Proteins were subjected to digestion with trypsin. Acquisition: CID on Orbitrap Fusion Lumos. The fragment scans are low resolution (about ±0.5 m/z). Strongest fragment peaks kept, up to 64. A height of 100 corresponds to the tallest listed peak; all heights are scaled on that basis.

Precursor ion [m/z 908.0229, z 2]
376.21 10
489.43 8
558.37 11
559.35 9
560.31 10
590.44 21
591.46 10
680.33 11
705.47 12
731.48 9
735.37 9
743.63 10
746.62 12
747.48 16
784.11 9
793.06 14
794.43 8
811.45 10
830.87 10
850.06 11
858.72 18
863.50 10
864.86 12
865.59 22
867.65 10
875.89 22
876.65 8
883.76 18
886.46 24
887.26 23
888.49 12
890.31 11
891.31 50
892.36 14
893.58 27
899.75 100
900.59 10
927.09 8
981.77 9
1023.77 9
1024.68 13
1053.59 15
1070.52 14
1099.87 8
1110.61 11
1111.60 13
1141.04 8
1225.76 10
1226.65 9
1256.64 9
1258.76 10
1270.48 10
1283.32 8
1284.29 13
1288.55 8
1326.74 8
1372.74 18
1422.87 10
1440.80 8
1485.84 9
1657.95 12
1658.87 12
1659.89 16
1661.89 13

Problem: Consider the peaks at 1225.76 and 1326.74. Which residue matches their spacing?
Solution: With a residue mass of 101.05, threonine (T) matches the gap of 100.98.

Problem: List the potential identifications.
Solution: [TMT6plex]-TLNFSNYGVTLK[TMT6plex]
Conf.: very strong, 99%

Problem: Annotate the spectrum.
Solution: 376.21 y1; 489.43 y2; 558.37 b3; 590.44 y3; 591.46 y3 isotope; 705.47 b4; 746.62 y5; 1023.77 y7; 1110.61 y8; 1225.76 b9; 1226.65 b9 isotope; 1326.74 b10; 1422.87 b11-NH3

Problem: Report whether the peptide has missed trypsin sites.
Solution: The peptide contains none.

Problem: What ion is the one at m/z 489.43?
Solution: m/z 489.43 is labelled y2, which refers to the last 2 residues (LK), charge 1+.

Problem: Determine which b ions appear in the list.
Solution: b3, b4, b9 and b10.

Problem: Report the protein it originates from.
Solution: Metastasis-associated in colon cancer protein 1 (MACC1, Q6ZN28), residues 547 to 558.